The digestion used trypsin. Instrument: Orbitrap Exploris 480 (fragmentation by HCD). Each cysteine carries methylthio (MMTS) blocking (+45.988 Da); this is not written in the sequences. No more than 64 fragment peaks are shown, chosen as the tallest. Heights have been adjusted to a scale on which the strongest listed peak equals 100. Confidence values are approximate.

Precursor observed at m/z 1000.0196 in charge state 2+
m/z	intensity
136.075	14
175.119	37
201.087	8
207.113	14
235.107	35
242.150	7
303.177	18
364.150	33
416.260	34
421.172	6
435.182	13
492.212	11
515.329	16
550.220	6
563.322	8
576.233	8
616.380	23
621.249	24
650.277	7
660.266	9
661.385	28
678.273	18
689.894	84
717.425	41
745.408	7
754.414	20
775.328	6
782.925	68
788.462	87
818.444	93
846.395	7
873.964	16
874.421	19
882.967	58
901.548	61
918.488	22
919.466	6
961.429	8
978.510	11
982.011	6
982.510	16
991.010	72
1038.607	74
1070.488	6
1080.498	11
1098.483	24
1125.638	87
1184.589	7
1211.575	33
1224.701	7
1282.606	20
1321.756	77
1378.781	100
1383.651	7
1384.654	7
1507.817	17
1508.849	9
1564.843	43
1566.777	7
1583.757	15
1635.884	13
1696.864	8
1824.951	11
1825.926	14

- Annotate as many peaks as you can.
  y13 (1378.78); y16++ (818.44); y7 (788.46); y10 (1125.64); y13++ (689.89); y12 (1321.76); y9 (1038.61); p-H2O++ (991.01); y15++ (782.93); y8 (901.55); y17++ (882.97); y15 (1564.84); y6 (717.43); y1 (175.12); b2 (235.11); y3 (416.26); b12 (1211.58); b3 (364.15); y12++ (661.39); b11 (1098.48); b6 (621.25); y5 (616.38); y18++ (918.49); y14++ (754.41); b13 (1282.61); b7 (678.27); y2 (303.18); y14 (1507.82); y4 (515.33); y17-H2O++ (873.96); b16 (1583.76); a2 (207.11); imm. Y (136.08); y16 (1635.88); b4 (435.18); b5 (492.21); b7-H2O (660.27); b17 (1696.86); int AE (201.09); b10 (961.43); y10++ (563.32); b14 isotope (1384.65); b14 (1383.65); y14-H2O++ (745.41); y11 (1224.70); int LQ (242.15); a7 (650.28); b8 (775.33); a11 (1070.49)

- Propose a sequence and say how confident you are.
  YAEAGEGPVSHLATTVLQR
Est. probability: 0.99

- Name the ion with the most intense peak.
  The peak at m/z 1378.781 is y13: the last 13 residues (GPVSHLATTVLQR), charge 1+.

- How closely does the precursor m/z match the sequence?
  The theoretical value, m/z 1000.0158, yields a relative error of +3.8 ppm.

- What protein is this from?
  Microsomal triglyceride transfer protein large subunit (Mttp, D4A1W8), residues 492 to 510.